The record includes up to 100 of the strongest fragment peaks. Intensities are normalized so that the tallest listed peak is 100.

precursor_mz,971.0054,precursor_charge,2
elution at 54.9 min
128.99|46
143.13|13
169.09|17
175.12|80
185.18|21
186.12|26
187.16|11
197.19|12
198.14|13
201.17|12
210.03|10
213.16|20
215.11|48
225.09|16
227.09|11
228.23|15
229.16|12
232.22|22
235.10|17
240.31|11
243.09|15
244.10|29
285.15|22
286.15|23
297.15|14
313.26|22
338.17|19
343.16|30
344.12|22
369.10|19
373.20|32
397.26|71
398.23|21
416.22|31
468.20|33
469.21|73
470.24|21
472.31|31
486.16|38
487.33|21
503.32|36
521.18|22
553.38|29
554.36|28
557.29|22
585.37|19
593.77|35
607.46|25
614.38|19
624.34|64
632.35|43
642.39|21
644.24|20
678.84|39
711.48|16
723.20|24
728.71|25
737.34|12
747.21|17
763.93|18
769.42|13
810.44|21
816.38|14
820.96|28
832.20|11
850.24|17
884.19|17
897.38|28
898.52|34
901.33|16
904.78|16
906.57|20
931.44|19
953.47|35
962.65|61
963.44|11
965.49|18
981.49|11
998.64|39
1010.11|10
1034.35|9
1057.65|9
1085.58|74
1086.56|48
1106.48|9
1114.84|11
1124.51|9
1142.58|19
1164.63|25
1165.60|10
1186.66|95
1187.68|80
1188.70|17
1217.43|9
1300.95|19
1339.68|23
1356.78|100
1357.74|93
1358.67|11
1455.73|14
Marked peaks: y1 (175.12); a2 (215.11); b2-H2O (225.09); b2 (243.09); b4-H2O (397.26); y3 (416.22); b5-H2O (468.20); b5 (486.16); y4 (553.38); a6 (557.29); b6 (585.37); y11++ (593.77); a7 (614.38); y5 (624.34); b7 (642.39); y13++ (678.84); b8-H2O (737.34); y7 (810.44); y18++ (906.57); y9-NH3 (981.49); y9 (998.64); y10 (1085.58); y10 M+1 (1086.56); y11 (1186.66); y11 M+1 (1187.68); y13-NH3 (1339.68); y13 (1356.78); y13 M+1 (1357.74); y14 (1455.73)
Peptide: EIGDAVGLTSTSSVAHQLR, probability 99%
PTMs: none
Error: -0.0 ppm
Intensity explained: 45%
Organism: Mycolicibacterium smegmatis
Precursor neutral mass: 1939.996 Da

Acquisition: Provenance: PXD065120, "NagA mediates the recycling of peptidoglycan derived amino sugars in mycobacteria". Biological source: Mycolicibacterium smegmatis. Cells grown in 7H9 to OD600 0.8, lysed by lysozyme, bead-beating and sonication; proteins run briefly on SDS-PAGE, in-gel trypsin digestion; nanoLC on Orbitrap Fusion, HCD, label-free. The protease here was trypsin. Note that the instrument was Orbitrap Fusion. Fragment m/z values are accurate only to about 0.5.